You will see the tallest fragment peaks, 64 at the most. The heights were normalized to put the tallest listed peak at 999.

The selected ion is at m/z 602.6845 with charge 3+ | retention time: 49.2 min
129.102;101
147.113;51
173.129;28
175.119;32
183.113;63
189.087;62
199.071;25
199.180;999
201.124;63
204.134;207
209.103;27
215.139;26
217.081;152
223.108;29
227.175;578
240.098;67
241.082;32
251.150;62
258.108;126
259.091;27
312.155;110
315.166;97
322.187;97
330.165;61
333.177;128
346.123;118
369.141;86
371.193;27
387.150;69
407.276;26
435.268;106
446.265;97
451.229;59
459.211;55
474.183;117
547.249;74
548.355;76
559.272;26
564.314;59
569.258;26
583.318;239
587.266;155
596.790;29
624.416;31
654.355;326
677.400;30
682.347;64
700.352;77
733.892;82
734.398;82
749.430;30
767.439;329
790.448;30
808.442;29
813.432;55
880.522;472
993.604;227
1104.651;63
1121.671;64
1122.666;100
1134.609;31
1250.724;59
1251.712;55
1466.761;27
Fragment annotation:
y1-H2O 129.102
y1 147.113
LS-CO internal 173.129
LS-H2O internal 183.113
SE-CO internal 189.087
SE-H2O internal 199.071
a2 199.180
LS internal 201.124
y2 204.134
AH internal 209.103
SE internal 217.081
b2 227.175
EQ-H2O internal 240.098
EE-H2O internal 241.082
HL internal 251.150
EQ internal 258.108
EE internal 259.091
LSE-H2O internal 312.155
y3-H2O 315.166
LAH internal 322.187
LSE internal 330.165
y3 333.177
SEE internal 346.123
EEQ-H2O internal 369.141
EQI internal 371.193
EEQ internal 387.150
LLAH internal 435.268
y4 446.265
AHLE internal 451.229
LSEE internal 459.211
SEEQ internal 474.183
y5 583.318
y6 654.355
y13²⁺ 733.892
y13²⁺+i 734.398
y7-H2O 749.430
y7 767.439
y14²⁺ 790.448
b7 813.432
y8 880.522
y9 993.604
y10-NH3 1104.651
y10 1121.671
y11 1250.724
Proposed sequence: ILLSEEQILLAHLEGK [very strong]
Chemical formula: C82H140N20O25 | Precursor error: +1.0 ppm | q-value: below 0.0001 | Protein: DUF535 domain-containing protein (A6E75_10420, A0A2T9Q6I4) | Measured neutral mass: 1805.032 Da

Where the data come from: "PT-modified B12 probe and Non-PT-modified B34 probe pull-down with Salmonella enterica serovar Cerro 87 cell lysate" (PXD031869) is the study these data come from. Derived from Salmonella enterica subsp. enterica serovar Cerro. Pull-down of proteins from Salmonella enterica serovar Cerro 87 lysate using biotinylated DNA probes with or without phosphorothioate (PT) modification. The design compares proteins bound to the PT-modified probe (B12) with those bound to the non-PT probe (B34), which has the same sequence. Sample conditions: strain: Cerro 87; material: cell lysate pull-down; medium: LB; treatment: PT-modified DNA probe B12 pull-down. The proteins were cleaved with trypsin. The data come from Q Exactive.